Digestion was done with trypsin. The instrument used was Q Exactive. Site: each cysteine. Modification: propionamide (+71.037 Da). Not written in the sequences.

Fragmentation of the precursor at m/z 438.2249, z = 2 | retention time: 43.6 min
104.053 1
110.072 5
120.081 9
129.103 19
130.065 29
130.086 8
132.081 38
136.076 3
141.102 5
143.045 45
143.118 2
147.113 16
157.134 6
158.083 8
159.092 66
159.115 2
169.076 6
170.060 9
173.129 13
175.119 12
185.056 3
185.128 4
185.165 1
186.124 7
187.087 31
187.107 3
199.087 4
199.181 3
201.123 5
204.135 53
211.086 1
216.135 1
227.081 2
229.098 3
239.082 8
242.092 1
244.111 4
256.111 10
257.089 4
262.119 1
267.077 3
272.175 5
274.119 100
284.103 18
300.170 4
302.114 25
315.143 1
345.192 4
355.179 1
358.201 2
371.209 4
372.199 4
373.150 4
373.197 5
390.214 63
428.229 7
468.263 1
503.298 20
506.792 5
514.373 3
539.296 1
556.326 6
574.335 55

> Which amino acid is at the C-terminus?
Lysine [K].

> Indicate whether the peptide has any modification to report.
Nope.

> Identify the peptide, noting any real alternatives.
  DWALWGK (very high)

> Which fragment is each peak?
274.119 a2, 159.092 immonium W, 390.214 y3, 574.335 y5, 204.135 y2, 302.114 b2, 503.298 y4, 129.103 y1-H2O, 284.103 b2-H2O, 147.113 y1, 130.086 y1-NH3, 428.229 ALWG internal, 186.124 y2-H2O, 157.134 AL-CO internal, 272.175 LW-CO internal, 372.199 y6-NH3++, 185.128 AL internal, 371.209 WAL internal, 373.150 b3, 300.170 LW internal, 187.107 y2-NH3

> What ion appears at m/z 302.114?
You are looking at b2 at m/z 302.114, which corresponds to the first 2 residues (DW), charge 1+.

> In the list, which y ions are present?
y1, y2, y3, y4 and y5.

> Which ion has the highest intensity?
You are looking at a2 at m/z 274.119, which corresponds to the first 2 residues (DW), charge 1+, minus CO.